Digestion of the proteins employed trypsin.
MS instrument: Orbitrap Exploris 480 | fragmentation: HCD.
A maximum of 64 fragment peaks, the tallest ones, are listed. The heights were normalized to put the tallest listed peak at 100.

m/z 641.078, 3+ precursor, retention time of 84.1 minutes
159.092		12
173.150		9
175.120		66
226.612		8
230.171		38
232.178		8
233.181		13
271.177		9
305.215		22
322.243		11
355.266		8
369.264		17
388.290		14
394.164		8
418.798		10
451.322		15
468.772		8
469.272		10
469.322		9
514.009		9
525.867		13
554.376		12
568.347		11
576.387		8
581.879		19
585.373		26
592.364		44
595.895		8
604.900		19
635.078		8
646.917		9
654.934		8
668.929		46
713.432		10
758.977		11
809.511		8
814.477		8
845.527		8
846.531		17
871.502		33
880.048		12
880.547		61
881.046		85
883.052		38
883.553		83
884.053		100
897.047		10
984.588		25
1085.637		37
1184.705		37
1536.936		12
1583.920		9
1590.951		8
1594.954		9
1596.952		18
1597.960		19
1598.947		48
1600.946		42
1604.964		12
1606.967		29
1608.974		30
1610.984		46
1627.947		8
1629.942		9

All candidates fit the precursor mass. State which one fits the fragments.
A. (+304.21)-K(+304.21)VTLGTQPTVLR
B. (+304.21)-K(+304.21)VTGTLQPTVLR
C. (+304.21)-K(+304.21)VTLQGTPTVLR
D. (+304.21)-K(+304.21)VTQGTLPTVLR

The peptide is (+304.21)-K(+304.21)VTLGTQPTVLR (A). Matched b and y ion counts: 15 for A, 11 for B, 11 for C and 9 for D.

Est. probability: 0.99
Matched peaks:
y1	175.12
y2-NH3	271.18
intact tag	305.22
b1++	369.26
b2++	418.80
b3++	469.32
b4++	525.87
b5++	554.38
y5-NH3	568.35
y5	585.37
b6-H2O++	595.90
b6++	604.90
prec-H2O+++	635.08
b7++	668.93
y6	713.43
b9-H2O++	758.98
y7	814.48
y8	871.50
y9	984.59
y10	1085.64
y11	1184.71